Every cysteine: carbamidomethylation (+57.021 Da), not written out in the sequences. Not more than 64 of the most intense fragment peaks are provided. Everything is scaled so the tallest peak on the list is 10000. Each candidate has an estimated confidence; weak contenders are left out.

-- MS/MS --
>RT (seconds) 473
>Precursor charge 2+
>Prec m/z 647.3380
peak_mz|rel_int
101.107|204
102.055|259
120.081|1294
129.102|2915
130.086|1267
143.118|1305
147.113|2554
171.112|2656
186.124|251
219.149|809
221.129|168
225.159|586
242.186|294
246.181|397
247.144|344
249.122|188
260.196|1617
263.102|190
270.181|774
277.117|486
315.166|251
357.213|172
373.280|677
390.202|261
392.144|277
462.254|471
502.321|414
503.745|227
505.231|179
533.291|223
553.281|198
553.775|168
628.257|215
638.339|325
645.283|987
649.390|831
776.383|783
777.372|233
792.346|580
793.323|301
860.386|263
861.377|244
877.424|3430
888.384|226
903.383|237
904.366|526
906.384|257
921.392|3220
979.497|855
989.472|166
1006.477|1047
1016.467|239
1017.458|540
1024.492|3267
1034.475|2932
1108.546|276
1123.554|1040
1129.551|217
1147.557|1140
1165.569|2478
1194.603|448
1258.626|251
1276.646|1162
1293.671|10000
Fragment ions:
y1: 147.113
y2: 260.196
y3: 373.280
y4: 502.321
y5: 649.390
y9: 1108.546
y10: 1165.569
b2: 186.124
b3: 315.166
b6: 645.283
b7: 792.346
b8: 921.392
b9: 1034.475
b10: 1147.557
y1-H2O: 129.102
y1-NH3: 130.086
y2-H2O: 242.186
b6-NH3: 628.257
b8-H2O: 903.383
b8-NH3: 904.366
b9-H2O: 1016.467
b9-NH3: 1017.458
b10-H2O: 1129.551
a1: 101.107
a9: 1006.477
p: 1293.671
internal-FEL: 390.202
internal-DFE: 392.144
internal-DFEL: 505.231
imm E: 102.055
imm F: 120.081
Sequences that fit:
#1 KGETNDFELLK	secure
Modifications: none; Calculated monoisotopic mass: 1292.6612 Da; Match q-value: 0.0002; Stretches of unproven order: T4-D6

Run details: Conditions of this sample: material: cells. Digest: trypsin. For these measurements the instrument was Orbitrap Fusion Lumos.